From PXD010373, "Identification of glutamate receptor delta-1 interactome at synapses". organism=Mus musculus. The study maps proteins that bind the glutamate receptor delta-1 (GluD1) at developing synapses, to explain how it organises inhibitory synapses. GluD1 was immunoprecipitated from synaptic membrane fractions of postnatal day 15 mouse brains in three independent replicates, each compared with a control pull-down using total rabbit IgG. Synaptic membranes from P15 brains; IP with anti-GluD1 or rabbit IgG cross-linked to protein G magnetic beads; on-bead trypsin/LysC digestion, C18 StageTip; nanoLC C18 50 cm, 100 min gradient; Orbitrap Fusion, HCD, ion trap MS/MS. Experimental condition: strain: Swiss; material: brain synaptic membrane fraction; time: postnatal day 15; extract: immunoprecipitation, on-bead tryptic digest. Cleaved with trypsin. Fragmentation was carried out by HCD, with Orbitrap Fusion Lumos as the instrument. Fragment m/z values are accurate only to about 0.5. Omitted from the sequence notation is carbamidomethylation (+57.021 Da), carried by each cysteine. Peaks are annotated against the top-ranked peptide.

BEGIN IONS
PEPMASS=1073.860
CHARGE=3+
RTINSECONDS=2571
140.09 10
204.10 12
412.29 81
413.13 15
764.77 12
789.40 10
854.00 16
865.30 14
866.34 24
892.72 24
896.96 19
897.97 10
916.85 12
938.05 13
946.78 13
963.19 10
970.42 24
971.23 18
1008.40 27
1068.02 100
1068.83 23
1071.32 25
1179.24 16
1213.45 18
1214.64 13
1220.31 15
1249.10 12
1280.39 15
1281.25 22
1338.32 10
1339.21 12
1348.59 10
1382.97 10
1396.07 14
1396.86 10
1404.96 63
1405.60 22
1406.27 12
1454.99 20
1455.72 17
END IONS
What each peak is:
- 412.29: y_4
- 1213.45: y_11
- 1249.10: y_22 2+
- 1406.27: y_25 2+
- 1454.99: y_26 2+
- 970.42: y_26 3+
- 1008.40: b_9
- 896.96: b_16 2+
- 946.78: b_17 2+
- 1348.59: b_24 2+
- 1404.96: b_25 2+
- 1339.21: b_24-H2O 2+
- 1396.07: b_25-NH3 2+ or b_25-H2O 2+
- 1068.02: prec-H2O 3+
- 413.13: y_4 isotope
- 1214.64: y_11 isotope
Call: TPLPTVNERDTENHTSVDGYTETHIPPAK (confidence 90%)
Modified residues: none
Molecular formula: C138H215N39O50
Theoretical neutral mass: 3218.5480 Da
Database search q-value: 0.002
Organism: Mus musculus
Neutral mass: 3218.558 Da
Order not shown by the fragments: T1-L3, T5-N7, E8-R9, D10-S16, G19-H24, P26-K29